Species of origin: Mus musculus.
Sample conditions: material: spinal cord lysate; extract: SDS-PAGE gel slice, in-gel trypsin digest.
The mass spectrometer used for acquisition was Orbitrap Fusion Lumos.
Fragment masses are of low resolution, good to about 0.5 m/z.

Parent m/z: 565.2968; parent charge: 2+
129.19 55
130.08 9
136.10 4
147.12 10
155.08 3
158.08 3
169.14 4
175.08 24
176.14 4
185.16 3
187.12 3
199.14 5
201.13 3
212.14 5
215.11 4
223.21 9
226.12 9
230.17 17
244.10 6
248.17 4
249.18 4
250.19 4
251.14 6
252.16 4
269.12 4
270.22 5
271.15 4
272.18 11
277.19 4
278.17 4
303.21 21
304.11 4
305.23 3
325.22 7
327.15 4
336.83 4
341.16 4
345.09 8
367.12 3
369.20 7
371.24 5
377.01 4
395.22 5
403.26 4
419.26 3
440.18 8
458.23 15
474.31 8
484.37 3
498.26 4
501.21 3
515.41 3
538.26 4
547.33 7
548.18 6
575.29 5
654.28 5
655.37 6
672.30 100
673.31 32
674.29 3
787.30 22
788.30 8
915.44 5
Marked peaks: 158.08 y1-NH3; 175.08 y1; 187.12 a2; 215.11 b2; 304.11 y2; 325.22 b3-H2O; 403.26 y3; 440.18 b4-H2O; 458.23 b4; 474.31 y4; 538.26 b5-NH3; 575.29 y5; 654.28 y6-H2O; 655.37 y6-NH3; 672.30 y6; 673.31 y6 isotope; 787.30 y7; 788.30 y7 isotope; 915.44 y8
Call: (ac)-ATKDPTAVER
P(correct): 98%
Theoretical neutral mass: 1128.5775 Da
Precursor mass error: +1.4 ppm
Explained intensity: 47%
Bond coverage: 8 of 9
Protein: RUN and FYVE domain-containing protein 2 (Rufy2, Q8R4C2)
Location: 2-11
Taxon: Mus musculus
Precursor neutral mass: 1128.579 Da